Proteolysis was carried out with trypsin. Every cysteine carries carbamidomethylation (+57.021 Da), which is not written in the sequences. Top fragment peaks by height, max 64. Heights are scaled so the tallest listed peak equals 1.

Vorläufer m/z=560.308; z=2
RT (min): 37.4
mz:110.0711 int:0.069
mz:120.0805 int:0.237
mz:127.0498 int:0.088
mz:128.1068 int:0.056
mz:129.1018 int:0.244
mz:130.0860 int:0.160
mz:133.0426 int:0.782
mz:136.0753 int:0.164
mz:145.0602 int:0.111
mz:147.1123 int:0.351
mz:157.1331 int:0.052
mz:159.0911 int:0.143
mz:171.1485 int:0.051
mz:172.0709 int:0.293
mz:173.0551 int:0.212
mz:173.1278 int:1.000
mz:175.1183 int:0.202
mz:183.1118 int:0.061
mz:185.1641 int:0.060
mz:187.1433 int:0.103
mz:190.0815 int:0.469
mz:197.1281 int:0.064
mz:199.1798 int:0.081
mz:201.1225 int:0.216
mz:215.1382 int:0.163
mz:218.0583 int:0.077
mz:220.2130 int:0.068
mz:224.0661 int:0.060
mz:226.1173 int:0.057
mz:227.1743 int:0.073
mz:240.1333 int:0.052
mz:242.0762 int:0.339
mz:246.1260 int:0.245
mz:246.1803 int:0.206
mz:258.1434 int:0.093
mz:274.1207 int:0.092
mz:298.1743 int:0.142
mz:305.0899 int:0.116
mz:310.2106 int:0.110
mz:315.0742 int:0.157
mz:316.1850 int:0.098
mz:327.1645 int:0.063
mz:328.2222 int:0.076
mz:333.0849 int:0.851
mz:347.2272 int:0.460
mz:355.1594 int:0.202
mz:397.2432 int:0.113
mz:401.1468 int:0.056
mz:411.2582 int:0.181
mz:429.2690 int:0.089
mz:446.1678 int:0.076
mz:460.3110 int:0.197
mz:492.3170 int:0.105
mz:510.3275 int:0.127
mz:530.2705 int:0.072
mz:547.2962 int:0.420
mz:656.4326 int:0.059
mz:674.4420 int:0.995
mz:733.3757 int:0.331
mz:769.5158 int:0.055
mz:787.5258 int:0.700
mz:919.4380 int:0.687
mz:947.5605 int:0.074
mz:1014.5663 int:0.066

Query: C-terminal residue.
Lysine, i.e. K.

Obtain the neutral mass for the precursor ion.
In daltons, 1118.601, from (m/z − 1.00728) × 2.

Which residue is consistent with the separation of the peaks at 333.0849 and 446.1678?
Gap: 113.0829 | Match: leucine or isoleucine (L/I) | Residue mass: 113.0841

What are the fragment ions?
129.1018 = y1-H2O; 130.0860 = y1-NH3; 133.0426 = immonium C(cam); 145.0602 = a2; 147.1123 = y1; 173.0551 = b2; 246.1803 = y2; 298.1743 = int(TIT-H2O); 305.0899 = a3; 310.2106 = int(LLT-H2O); 315.0742 = b3-H2O; 316.1850 = int(TIT); 328.2222 = int(LLT); 333.0849 = b3; 347.2272 = y3; 429.2690 = int(LTIT); 446.1678 = b4; 460.3110 = y4; 656.4326 = y6-H2O; 674.4420 = y6; 769.5158 = y7-H2O; 787.5258 = y7; 947.5605 = y8

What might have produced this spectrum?
DGCLLTITVK
Match probability: 99%
Other candidates: n/a

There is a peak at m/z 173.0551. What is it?
Ion: b2. m/z: 173.0551. Corresponds to the first 2 residues (DG), charge 1+.

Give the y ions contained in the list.
y1, y2, y3, y4, y6, y7 and y8.

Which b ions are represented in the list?
b2, b3 and b4.

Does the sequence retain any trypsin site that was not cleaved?
None.